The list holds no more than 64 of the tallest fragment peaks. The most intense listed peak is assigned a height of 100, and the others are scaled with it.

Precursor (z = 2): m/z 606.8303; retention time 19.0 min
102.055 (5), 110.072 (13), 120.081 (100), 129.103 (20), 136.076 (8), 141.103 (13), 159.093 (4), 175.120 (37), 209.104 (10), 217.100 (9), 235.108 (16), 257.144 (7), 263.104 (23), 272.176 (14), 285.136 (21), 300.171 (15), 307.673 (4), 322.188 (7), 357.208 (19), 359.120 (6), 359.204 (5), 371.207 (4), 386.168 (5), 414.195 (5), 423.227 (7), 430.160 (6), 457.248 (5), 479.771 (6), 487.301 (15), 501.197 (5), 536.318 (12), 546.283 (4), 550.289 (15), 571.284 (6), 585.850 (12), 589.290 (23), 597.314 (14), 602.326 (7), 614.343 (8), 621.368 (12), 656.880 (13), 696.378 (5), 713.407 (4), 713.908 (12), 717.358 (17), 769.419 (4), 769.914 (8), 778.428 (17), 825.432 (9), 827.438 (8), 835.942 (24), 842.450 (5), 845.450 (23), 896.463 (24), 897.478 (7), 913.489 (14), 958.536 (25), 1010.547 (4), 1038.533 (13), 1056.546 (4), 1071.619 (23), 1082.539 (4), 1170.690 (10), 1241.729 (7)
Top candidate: LWAEVPRGER, firm
Modifications: none; Elemental formula: C54H85N17O15; Calculated mass: 1211.6411 Da; Matched intensity: 28%; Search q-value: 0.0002; Precursor neutral mass: 1211.646 Da; Order taken from the database: R7-E9
Assigned peaks: {"102.055": "imm(E)", "159.093": "imm(W)", "175.120": "y1", "272.176": "a2", "300.171": "b2", "307.673": "y5++", "357.208": "y6++", "371.207": "b3", "457.248": "y8++", "550.289": "y9++", "597.314": "y5-NH3", "614.343": "y5", "696.378": "b6", "713.407": "y6", "825.432": "y7-NH3", "842.450": "y7", "896.463": "y8-NH3", "913.489": "y8", "1010.547": "a9", "1038.533": "b9", "1082.539": "y9-NH3"}

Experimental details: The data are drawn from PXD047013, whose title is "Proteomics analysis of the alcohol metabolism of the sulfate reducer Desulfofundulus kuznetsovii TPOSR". Species sampled: Desulfofundulus sp. TPOSR. Conditions of this sample: strain: TPOSR (DSM 110707); genome: GCF_011393055.1; material: cells; treatment: lactate (20 mM) as electron donor; time: mid-exponential phase. Cleaved with trypsin. Fragment spectra were generated by HCD and measured on Orbitrap Exploris 480.